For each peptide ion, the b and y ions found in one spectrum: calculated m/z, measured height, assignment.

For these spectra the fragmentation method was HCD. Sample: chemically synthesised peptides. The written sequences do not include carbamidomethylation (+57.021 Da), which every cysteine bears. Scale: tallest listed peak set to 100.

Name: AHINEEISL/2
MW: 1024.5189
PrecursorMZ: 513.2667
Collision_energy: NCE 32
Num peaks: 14
110.071 10 imm. H
132.102 67 y(1)
209.103 35 b(2)
219.134 100 y(2)
283.140 1 b(5)(2+)
322.187 33 b(3)
332.218 2 y(3)
347.661 2 b(6)(2+)
436.230 12 b(4)
447.719 4 b(8)(2+)
565.273 31 b(5)
694.315 90 b(6)
807.400 23 b(7)
894.432 9 b(8)

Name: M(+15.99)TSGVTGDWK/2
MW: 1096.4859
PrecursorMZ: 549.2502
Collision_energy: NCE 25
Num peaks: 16
147.113 8 y(1)
249.090 67 b(2)
333.192 59 y(2)
336.122 7 b(3)
353.182 3 y(6)(2+)
393.144 4 b(4)
448.219 4 y(3)
492.212 9 b(5)
505.241 23 y(4)
593.260 3 b(6)
606.288 60 y(5)
705.357 11 y(6)
762.378 52 y(7)
765.308 8 b(8)
849.410 100 y(8)
950.458 20 y(9)

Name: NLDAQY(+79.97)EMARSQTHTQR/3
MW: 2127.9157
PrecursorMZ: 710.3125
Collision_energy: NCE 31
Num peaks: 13
175.119 7 y(1)
228.134 21 b(2)
343.161 9 b(3)
404.225 2 y(3)
414.198 2 b(4)
542.784 3 y(9)(2+)
608.304 10 y(10)(2+)
672.826 11 y(11)(2+)
794.340 26 y(12)(2+)
857.422 2 y(7)
858.370 16 y(13)(2+)
893.888 53 y(14)(2+)
951.402 100 y(15)(2+)

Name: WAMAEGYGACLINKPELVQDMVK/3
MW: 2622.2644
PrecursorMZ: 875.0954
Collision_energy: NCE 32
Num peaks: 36
147.113 14 y(1)
246.181 12 y(2)
258.124 100 b(2)
360.191 1 y(6)(2+)
377.222 15 y(3)
389.164 27 b(3)
460.201 10 b(4)
492.249 12 y(4)
529.781 2 y(9)(2+)
589.244 4 b(5)
593.829 3 y(10)(2+)
620.307 16 y(5)
646.265 1 b(6)
650.850 2 y(11)(2+)
707.392 3 y(12)(2+)
719.376 10 y(6)
763.934 3 y(13)(2+)
832.460 8 y(7)
843.950 9 y(14)(2+)
879.468 4 y(15)(2+)
907.979 19 y(16)(2+)
937.387 1 b(9)
961.502 3 y(8)
1018.021 28 y(18)(2+)
1058.555 64 y(9)
1082.542 12 y(19)(2+)
1118.061 16 y(20)(2+)
1183.581 12 y(21)(2+)
1186.650 12 y(10)
1219.100 6 y(22)(2+)
1300.693 27 y(11)
1413.777 10 y(12)
1526.861 4 y(13)
1686.892 4 y(14)
1757.929 1 y(15)
1814.950 2 y(16)

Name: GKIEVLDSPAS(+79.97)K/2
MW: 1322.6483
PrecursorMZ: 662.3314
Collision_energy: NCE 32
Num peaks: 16
147.113 9 y(1)
186.124 100 b(2)
299.208 36 b(3)
428.250 16 b(4)
482.201 10 y(4)
527.319 22 b(5)
569.233 15 y(5)
640.403 5 b(6)
684.260 8 y(6)
755.430 11 b(7)
797.344 14 y(7)
842.462 6 b(8)
896.412 8 y(8)
1010.552 4 b(10)
1025.455 8 y(9)
1138.539 6 y(10)

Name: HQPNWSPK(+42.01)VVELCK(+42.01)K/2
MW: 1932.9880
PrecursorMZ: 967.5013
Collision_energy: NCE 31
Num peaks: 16
147.113 3 y(1)
266.125 100 b(2)
317.218 15 y(2)
477.249 22 y(3)
590.333 17 y(4)
663.300 7 b(5)
719.376 18 y(5)
750.332 9 b(6)
818.444 17 y(6)
917.512 7 y(7)
1116.558 4 b(9)
1184.671 48 y(9)
1215.627 3 b(10)
1271.703 20 y(10)
1457.782 9 y(11)
1668.878 47 y(13)

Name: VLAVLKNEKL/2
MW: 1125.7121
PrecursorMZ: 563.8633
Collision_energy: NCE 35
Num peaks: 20
132.102 11 y(1)
213.160 100 b(2)
260.197 14 y(2)
284.197 71 b(3)
372.734 5 y(6)(2+)
383.265 11 b(4)
389.239 4 y(3)
422.269 12 y(7)(2+)
457.787 36 y(8)(2+)
496.349 1 b(5)
498.316 1 b(9)(2+)
503.282 24 y(4)
514.329 23 y(9)(2+)
631.377 43 y(5)
738.487 2 b(7)
744.461 57 y(6)
843.530 32 y(7)
867.530 4 b(8)
914.567 83 y(8)
1027.651 10 y(9)

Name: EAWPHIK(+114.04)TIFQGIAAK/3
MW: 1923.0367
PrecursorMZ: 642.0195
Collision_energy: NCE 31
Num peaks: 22
147.113 16 y(1)
201.087 10 b(2)
218.150 13 y(2)
289.187 19 y(3)
294.179 2 y(6)(2+)
367.713 7 y(7)(2+)
387.166 4 b(3)
402.271 4 y(4)
459.293 34 y(5)
587.351 28 y(6)
595.848 5 y(10)(2+)
652.390 4 y(11)(2+)
720.920 38 y(12)(2+)
733.383 9 b(11)(2+)
734.420 74 y(7)
769.446 100 y(13)(2+)
847.504 15 y(8)
862.486 24 y(14)(2+)
898.004 7 y(15)(2+)
948.551 18 y(9)
1190.689 7 y(10)
1303.773 5 y(11)

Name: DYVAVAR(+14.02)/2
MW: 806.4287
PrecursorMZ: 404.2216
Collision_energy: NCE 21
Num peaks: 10
189.135 4 y(1)
260.172 7 y(2)
265.176 8 y(5)(2+)
279.098 64 b(2)
346.708 1 y(6)(2+)
359.240 21 y(3)
378.166 16 b(3)
430.277 100 y(4)
449.203 4 b(4)
529.346 88 y(5)

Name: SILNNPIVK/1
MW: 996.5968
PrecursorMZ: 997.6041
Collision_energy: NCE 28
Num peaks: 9
246.181 10 y(2)
456.318 100 y(4)
542.293 27 b(5)
570.361 20 y(5)
639.346 19 b(6)
684.404 20 y(6)
752.430 18 b(7)
797.488 22 y(7)
851.499 18 b(8)